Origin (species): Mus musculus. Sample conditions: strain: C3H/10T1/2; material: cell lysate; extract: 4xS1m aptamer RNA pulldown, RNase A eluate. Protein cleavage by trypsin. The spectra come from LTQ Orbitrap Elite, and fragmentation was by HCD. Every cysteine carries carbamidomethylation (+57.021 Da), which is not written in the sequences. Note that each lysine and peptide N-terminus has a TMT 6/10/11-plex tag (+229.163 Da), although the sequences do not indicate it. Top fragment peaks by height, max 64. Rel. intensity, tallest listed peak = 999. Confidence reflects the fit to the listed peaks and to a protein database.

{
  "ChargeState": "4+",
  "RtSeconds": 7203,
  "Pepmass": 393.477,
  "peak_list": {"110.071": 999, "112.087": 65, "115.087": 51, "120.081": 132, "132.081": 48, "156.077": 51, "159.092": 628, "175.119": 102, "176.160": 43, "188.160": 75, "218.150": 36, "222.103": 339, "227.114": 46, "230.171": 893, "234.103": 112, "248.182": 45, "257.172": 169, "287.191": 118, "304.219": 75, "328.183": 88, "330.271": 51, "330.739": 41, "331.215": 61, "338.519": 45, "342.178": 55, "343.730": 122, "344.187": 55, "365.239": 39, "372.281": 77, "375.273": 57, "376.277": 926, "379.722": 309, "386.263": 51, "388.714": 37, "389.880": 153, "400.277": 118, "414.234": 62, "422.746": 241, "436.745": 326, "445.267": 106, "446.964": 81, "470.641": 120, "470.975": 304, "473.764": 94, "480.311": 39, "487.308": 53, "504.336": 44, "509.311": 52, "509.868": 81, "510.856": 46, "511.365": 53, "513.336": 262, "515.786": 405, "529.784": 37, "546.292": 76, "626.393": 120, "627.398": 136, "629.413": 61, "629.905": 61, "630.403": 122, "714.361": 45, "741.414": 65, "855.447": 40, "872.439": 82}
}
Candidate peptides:
1) GISRDNWHK, 99%
Mods: only the fixed ones | Formula: C64[13C]8H113N19[15N]2O18 | Organism: Mus musculus | Observed mass: 1569.879 Da | Order not fixed by the main ion series: R4-D5
Annotated peaks: 110.071 -> imm(H), 112.087 -> imm(R-NH3), 159.092 -> imm(W), 230.171 -> cleaved tag, 257.172 -> y2++, 287.191 -> b1+, 372.281 -> a2+, 376.277 -> y1+, 379.722 -> b5++, 400.277 -> b2+, 436.745 -> b6++, 487.308 -> b3+, 513.336 -> y2+, 529.784 -> b7++, 741.414 -> b5-NH3+, 855.447 -> b6-NH3+